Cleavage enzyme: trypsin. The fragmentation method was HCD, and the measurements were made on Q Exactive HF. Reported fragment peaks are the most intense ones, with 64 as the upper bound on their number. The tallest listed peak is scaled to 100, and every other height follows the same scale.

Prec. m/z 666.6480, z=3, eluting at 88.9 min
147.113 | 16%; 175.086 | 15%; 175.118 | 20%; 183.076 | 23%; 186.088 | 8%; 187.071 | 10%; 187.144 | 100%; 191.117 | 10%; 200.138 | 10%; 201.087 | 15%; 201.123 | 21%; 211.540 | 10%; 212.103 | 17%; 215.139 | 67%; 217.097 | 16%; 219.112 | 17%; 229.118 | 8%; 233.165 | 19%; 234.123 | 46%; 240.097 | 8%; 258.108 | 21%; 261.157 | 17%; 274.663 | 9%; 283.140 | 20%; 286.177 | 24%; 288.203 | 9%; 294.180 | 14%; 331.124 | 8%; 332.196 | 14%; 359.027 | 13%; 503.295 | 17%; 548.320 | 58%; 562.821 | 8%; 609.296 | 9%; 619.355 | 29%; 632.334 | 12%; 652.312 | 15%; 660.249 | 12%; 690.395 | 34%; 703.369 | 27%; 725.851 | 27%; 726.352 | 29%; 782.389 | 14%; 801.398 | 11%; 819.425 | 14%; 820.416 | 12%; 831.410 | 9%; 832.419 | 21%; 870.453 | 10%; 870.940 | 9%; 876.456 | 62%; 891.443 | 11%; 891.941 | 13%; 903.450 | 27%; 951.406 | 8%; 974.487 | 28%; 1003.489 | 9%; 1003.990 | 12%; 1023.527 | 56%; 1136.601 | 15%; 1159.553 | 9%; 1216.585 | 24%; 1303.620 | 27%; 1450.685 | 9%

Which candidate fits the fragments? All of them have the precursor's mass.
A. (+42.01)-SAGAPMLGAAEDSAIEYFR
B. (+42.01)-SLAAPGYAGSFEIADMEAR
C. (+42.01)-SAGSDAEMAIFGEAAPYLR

Candidate C: (+42.01)-SAGSDAEMAIFGEAAPYLR. Ion types: b and y; matched: 3 for A, 1 for B and 12 for C.

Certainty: 99%
Fragment assignments: y8 (876.456), y4 (548.320), y9 (1023.527), y6 (690.395), y13-NH3++ 13C (726.352), y5 (619.355), y13-NH3++ (725.851), b2-H2O (183.076), b3 (258.108), y1 (175.118), b2 (201.087), y10 (1136.601), int AIF (332.196), b7 (660.249), y4++ (274.663), y2 (288.203), b3-H2O (240.097), int AGSD (331.124)